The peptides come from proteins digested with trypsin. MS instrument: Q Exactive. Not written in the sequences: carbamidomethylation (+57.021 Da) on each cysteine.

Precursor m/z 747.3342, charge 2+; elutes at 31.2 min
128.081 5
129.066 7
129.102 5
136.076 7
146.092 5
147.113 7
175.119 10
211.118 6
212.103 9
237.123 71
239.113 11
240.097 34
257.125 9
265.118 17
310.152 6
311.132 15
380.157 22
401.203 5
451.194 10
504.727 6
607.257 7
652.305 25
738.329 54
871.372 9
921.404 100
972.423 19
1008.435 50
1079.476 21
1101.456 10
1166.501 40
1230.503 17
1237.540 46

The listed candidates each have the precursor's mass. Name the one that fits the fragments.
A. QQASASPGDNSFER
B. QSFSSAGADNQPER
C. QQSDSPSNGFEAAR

Option A: QQASASPGDNSFER. Tally of matched b and y ions: 9 for A, 1 for B and 3 for C.

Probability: 0.99
Assigned peaks: 175.119 y1, 239.113 b2-H2O, 240.097 b2-NH3, 257.125 b2, 310.152 b3-H2O, 311.132 b3-NH3, 504.727 y9 2+, 652.305 y5, 738.329 precursor-H2O 2+, 921.404 y8, 1008.435 y9, 1079.476 y10, 1166.501 y11, 1237.540 y12